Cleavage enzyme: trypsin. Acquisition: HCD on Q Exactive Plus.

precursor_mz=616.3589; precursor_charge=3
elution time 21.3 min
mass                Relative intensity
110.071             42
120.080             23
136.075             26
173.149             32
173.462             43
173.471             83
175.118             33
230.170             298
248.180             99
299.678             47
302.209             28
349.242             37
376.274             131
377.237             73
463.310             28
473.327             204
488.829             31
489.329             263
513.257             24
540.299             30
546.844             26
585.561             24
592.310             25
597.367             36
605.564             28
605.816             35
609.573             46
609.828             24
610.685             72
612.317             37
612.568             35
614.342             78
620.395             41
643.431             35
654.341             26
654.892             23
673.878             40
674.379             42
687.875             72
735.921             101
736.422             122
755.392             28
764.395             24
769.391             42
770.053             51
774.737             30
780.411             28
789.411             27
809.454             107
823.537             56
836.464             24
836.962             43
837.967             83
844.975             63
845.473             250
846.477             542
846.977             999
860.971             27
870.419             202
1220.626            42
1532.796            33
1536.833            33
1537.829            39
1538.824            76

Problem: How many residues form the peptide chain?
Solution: Residue count: 9.

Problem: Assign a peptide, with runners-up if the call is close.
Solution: (+229.16)-FYNTDK(+229.16)FPK(+229.16) (confident)

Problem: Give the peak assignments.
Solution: 120.080: Imm-F; 136.075: Imm-Y; 230.170: whole tag; 349.242: a1; 376.274: y1; 377.237: b1; 473.327: y2; 489.329: y4^2; 540.299: b2; 546.844: y5^2; 597.367: y6^2; 610.685: precursor-17^3; 614.342: b6^2; 620.395: y3; 654.341: b3; 687.875: b7^2; 735.921: y8^2; 736.422: y8^2 M+1; 755.392: b4; 870.419: b5